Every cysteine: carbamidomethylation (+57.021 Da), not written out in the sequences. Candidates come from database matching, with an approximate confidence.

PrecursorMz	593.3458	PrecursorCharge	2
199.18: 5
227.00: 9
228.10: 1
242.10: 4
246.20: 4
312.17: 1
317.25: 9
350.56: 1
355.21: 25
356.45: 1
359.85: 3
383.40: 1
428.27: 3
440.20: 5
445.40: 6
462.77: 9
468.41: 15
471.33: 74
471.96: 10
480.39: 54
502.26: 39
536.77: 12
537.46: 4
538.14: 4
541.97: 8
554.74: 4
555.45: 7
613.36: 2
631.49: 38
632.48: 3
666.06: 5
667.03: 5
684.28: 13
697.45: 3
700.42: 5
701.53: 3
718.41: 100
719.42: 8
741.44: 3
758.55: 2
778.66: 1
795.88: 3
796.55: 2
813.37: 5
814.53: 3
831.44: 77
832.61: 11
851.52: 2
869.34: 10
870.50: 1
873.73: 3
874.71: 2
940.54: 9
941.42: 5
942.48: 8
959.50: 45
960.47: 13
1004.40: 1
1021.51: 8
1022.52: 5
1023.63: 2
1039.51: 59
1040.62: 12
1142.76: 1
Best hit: [+42.0106]-LAKISDDIIR (confidence 30%)
Fragment annotation: 199.18 a2+, 227.00 b2+, 355.21 b3+, 359.85 y6++, 440.20 a4+, 468.41 b4+, 471.33 y8-H2O++, 480.39 y8++, 537.46 b5-H2O+, 555.45 b5+, 613.36 y5-H2O+, 631.49 y5+, 632.48 y5+ isotope, 700.42 y6-H2O+, 718.41 y6+, 719.42 y6+ isotope, 813.37 y7-H2O+, 831.44 y7+, 832.61 y7+ isotope, 942.48 y8-NH3+, 959.50 y8+, 960.47 y8+ isotope

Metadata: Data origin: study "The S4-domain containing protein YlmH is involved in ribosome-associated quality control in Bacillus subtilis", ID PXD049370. Species of origin: Bacillus subtilis subsp. subtilis str. 168. The sample: strain: 168; material: cells; medium: LB; extract: anti-FLAG affinity pull-down, in-gel tryptic digest. Digestion enzyme: trypsin. The instrument in this experiment was Q Exactive Plus. Fragments were measured at unit resolution, so match them within 0.5 m/z.